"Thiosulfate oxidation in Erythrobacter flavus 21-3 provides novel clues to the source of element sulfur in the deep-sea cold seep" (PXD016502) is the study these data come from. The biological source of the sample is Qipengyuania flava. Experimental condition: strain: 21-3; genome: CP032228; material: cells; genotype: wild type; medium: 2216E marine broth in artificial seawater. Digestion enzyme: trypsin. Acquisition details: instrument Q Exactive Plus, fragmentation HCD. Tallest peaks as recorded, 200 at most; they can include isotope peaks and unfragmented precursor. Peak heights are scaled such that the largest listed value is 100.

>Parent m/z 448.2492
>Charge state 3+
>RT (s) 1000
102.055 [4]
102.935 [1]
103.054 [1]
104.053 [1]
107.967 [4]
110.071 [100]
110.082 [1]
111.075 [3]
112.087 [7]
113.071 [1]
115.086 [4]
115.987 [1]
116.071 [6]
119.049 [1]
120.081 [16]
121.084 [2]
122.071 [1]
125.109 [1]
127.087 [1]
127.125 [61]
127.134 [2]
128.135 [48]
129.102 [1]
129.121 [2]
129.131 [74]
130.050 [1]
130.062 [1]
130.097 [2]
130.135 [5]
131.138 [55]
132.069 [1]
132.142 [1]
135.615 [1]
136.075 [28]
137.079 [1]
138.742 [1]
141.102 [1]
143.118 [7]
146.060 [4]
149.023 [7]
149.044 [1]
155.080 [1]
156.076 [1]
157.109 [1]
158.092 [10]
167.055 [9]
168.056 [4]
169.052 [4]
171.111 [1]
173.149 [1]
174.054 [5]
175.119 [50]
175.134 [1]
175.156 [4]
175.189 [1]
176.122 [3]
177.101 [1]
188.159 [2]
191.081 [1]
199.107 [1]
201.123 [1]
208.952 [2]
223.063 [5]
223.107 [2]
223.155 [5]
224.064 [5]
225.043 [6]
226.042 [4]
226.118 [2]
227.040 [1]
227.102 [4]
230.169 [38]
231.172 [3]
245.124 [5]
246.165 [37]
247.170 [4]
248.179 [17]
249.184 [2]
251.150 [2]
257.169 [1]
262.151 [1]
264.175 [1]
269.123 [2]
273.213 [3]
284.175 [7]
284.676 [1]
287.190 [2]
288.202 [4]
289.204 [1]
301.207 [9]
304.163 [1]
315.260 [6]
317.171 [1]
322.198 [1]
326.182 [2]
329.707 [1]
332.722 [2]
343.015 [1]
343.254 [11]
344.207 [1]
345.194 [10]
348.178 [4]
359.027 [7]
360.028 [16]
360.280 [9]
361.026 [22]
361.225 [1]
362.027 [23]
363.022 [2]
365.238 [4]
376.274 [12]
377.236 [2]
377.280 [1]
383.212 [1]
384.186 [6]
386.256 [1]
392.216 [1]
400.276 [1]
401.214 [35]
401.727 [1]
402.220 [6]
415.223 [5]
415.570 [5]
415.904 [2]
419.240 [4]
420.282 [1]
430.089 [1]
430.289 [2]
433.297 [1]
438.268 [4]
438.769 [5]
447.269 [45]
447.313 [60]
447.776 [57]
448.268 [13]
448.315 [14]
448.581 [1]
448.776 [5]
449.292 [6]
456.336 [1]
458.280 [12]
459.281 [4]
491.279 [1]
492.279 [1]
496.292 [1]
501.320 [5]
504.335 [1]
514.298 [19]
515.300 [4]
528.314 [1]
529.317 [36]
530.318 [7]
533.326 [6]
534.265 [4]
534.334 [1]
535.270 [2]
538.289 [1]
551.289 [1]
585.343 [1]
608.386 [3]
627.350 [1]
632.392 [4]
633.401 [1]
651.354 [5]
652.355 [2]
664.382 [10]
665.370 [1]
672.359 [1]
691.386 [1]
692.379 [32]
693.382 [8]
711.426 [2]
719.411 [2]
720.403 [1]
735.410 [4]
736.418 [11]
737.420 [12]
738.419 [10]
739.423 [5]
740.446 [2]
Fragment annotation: 175.12 y1, 304.16 y2, 401.21 y3, 514.30 y4, 651.35 y5, 326.18 y5^2, 345.19 b1, 458.28 b2, 529.32 b3, 692.38 b4, 415.22 b5^2, 157.11 y1-18, 158.09 y1-17, 384.19 y3-17, 430.29 a2, 501.32 a3, 664.38 a4, 199.11 int PE-28, 223.16 int HL-28, 227.10 int PE, 251.15 int HL, 102.06 Imm-E, 110.07 Imm-H, 112.09 Imm-R-17, 136.08 Imm-Y, 230.17 intact tag, 127.13 reporter ion, 127.13 reporter ion, 128.14 reporter ion, 129.13 reporter ion, 130.14 reporter ion, 131.14 reporter ion, 111.08 Imm-H+i, 132.14 reporter ion+i, 137.08 Imm-Y+i, 231.17 intact tag+i, 402.22 y3+i, 459.28 b2+i, 515.30 y4+i, 530.32 b3+i, 652.36 y5+i, 693.38 b4+i
Peptide: [TMT6plex]-DLAYHLPER [0.99]
Molecular formula: C58[13C]4H96N15[15N]O17
Theoretical neutral mass: 1341.7244 Da
Bonds covered: 8 of 8
Observed mass: 1341.726 Da
Order not shown by the fragments: none